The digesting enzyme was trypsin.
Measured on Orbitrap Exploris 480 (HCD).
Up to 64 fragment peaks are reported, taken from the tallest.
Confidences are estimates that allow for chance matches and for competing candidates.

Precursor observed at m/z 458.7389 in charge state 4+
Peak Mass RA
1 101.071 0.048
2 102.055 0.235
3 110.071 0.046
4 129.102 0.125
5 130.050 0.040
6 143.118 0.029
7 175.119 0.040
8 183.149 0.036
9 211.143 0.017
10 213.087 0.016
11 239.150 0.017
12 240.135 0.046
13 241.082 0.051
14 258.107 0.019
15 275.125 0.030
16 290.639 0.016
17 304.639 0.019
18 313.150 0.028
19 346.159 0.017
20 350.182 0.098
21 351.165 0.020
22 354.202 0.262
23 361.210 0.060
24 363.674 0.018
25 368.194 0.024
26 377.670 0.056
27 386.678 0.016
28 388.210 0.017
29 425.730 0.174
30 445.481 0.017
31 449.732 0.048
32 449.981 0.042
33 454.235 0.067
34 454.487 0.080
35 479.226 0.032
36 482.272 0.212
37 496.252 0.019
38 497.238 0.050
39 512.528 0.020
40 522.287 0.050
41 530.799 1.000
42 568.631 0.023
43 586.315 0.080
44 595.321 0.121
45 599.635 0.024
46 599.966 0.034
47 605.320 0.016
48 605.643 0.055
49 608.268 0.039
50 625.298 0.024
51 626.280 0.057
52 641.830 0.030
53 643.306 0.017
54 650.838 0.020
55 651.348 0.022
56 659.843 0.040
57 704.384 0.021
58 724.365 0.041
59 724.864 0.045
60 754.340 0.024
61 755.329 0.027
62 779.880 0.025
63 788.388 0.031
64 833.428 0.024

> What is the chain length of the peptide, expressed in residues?
14 residues.

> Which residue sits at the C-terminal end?
It is arginine (R).

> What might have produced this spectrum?
QKQEEEPLEVQRYR
Conf.: near certain, 99%

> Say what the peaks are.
{"a1+": 101.071, "immonium E": 102.055, "y1+": 175.119, "int PL-CO": 183.149, "int PL": 211.143, "b2-H2O+": 239.150, "b2-NH3+": 240.135, "int QE": 258.107, "b5-H2O++": 313.150, "y8+++": 354.202, "y5++": 361.210, "b3-NH3+": 368.194, "b6-H2O++": 377.670, "b6++": 386.678, "y6++": 425.730, "precursor-H2O++++": 454.235, "precursor-NH3++++": 454.487, "y7++": 482.272, "b4-H2O+": 496.252, "b4-NH3+": 497.238, "y8-NH3++": 522.287, "y8++": 530.799, "y13+++": 568.631, "y9-H2O++": 586.315, "y9++": 595.321, "y4-NH3+": 605.320, "b5-H2O+": 625.298, "b5-NH3+": 626.280, "b5+": 643.306, "y10-H2O++": 650.838, "y10++": 659.843, "y5-NH3+": 704.384, "y11++": 724.365, "y11++ iso1": 724.864, "b6-H2O+": 754.340, "b6-NH3+": 755.329, "y12-NH3++": 779.880, "y12++": 788.388, "y6-NH3+": 833.428}

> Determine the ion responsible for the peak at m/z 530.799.
Ion y8++ is the peak at m/z 530.799: the last 8 residues (PLEVQRYR), charge 2+.

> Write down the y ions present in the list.
y1, y5, y6, y7, y8, y9, y10, y11, y12 and y13.

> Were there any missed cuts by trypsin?
2 found, after K2 and R12.